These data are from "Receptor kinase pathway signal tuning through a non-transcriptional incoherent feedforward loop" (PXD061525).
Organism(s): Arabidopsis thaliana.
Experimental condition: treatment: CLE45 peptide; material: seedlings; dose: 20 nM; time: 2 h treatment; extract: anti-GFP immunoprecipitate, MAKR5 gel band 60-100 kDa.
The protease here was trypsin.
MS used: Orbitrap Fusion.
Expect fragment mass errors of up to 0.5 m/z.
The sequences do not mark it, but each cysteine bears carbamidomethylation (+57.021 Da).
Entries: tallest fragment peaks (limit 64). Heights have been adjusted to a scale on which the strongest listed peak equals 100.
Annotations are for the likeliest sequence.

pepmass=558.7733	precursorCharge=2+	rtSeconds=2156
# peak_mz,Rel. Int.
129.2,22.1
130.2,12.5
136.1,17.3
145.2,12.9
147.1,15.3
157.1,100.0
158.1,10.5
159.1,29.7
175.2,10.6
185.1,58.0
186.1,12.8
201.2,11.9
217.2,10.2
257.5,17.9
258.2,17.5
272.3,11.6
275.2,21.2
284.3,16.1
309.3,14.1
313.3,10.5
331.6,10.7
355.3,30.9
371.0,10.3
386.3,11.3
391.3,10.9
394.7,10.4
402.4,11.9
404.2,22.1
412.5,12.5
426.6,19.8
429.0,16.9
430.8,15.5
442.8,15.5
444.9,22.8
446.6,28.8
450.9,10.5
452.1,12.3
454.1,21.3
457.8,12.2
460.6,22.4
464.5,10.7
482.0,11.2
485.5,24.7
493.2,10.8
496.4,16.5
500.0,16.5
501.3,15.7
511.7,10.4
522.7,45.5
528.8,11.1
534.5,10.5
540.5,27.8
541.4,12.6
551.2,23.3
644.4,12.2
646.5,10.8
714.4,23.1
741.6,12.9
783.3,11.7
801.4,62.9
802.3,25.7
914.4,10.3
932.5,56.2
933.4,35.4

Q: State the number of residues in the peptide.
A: A total of 9 residues.

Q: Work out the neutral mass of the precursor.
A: Evaluating 2 × (m/z − 1.00728) gives 1115.532 Da.

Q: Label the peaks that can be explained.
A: Imm-Y (136.1), y1 (147.1), a2 (157.1), b2 (185.1), y2-NH3 (258.2), y2 (275.2), y3 (404.2), y4 (551.2), y5 (714.4), y6-H2O (783.3), y6 (801.4), y6 isotope (802.3), y7-H2O (914.4), y7 (932.5), y7 isotope (933.4)

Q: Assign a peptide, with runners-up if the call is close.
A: ALMSYFEQK, probability 99%

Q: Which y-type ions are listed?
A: y1, y2, y3, y4, y5, y6 and y7.